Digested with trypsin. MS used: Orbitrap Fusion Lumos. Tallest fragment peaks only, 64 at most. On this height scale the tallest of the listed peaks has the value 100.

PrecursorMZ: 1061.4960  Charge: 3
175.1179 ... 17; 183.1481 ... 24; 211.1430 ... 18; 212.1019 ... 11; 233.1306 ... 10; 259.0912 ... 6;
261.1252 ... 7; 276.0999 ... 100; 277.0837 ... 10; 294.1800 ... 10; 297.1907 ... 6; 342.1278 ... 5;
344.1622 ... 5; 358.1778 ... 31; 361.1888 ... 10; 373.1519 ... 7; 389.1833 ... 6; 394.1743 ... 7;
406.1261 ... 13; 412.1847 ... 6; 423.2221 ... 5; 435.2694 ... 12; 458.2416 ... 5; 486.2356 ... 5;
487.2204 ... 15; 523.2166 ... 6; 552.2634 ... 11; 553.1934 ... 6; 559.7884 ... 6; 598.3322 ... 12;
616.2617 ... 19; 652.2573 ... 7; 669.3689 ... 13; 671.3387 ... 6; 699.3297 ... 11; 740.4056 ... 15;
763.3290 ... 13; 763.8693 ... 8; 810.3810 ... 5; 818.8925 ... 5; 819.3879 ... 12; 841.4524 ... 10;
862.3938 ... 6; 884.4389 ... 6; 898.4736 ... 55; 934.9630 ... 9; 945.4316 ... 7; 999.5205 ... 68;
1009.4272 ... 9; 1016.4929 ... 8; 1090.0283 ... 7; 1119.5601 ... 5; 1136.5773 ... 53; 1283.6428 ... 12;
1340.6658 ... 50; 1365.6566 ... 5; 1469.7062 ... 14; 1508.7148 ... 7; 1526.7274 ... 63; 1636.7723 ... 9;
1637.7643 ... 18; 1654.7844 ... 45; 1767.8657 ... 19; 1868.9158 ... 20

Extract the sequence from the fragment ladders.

At charge 3+, a precursor m/z of 1061.4960 gives a neutral mass of 3181.466 Da.

y ladder, starting at 19.018 for water plus a proton, read from the C-terminus:
y1 175.1179: +156.1001 = R
y3 435.2694: +260.1515 = tentatively F + L/I, order unknown
y4 598.3322: +163.0628 = Y
y5 669.3689: +71.0367 = A
y6 740.4056: +71.0367 = A
y7 841.4524: +101.0468 = T
y8 898.4736: +57.0212 = G
y9 999.5205: +101.0469 = T
y10 1136.5773: +137.0568 = H
y11 1283.6428: +147.0655 = F
y12 1340.6658: +57.0230 = G
y13 1469.7062: +129.0404 = E
y14 1526.7274: +57.0212 = G
y15 1654.7844: +128.0570 = Q
y16 1767.8657: +113.0813 = L/I
y17 1868.9158: +101.0501 = T
From the last y ion to the intact peptide (MH+): 1313.56 = a gap, not read here

With a proton (1.007) as the starting point, the b ladder from the N-terminus reads:
b(n) 276.0999: +275.0926 = tentatively M(+15.99) + Q, order unknown
b(n) 389.1833: +113.0834 = L/I
b(n) 486.2356: +97.0523 = P

Between the cleavages of b 486.2356 and y 1868.9158, by the precursor mass: 828.33 = a gap, not read here

These steps get as far as [275.0926 Da]LP[828.33 Da]TLQGEGFHTGTAAY[260.1515 Da]R, leaving the gaps open. I and L are not distinguished.

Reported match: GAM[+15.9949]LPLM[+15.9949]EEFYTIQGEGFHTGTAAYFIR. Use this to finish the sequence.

Gap 275.0926 -> GAM[+15.9949] (275.094)
Gap 828.33 -> LM[+15.9949]EEFY (828.336)
Gap 260.1515 -> FI (260.152)
The peptide's calculated mass is 3181.489 Da.

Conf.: very high, 99%
Peak labels:
mz,ion
175.1179,y(1)
183.1481,internal LP-CO
211.1430,internal LP
212.1019,b(3)-CH4SO
233.1306,internal M[+15.9949]L-CO
259.0912,internal EE
261.1252,internal M[+15.9949]L
276.0999,b(3)
277.0837,internal M[+15.9949]E
358.1778,internal M[+15.9949]LP
361.1888,a(4)
389.1833,b(4)
394.1743,internal FYT-H2O
406.1261,internal M[+15.9949]EE
412.1847,internal FYT
435.2694,y(3)
458.2416,a(5)
486.2356,b(5)
487.2204,internal PLM[+15.9949]E
553.1934,internal M[+15.9949]EEF
559.7884,y(10)-H2O++
598.3322,y(4)
616.2617,internal PLM[+15.9949]EE
669.3689,y(5)
740.4056,y(6)
763.3290,internal PLM[+15.9949]EEF
763.8693,y(14)++
818.8925,y(15)-H2O++
819.3879,y(15)-NH3++
841.4524,y(7)
884.4389,y(16)++
898.4736,y(8)
934.9630,y(17)++
999.5205,y(9)
1016.4929,y(18)++
1090.0283,y(19)++
1119.5601,y(10)-NH3
1136.5773,y(10)
1283.6428,y(11)
1340.6658,y(12)
1469.7062,y(13)
1508.7148,y(14)-H2O
1526.7274,y(14)
1636.7723,y(15)-H2O
1637.7643,y(15)-NH3
1654.7844,y(15)
1767.8657,y(16)
1868.9158,y(17)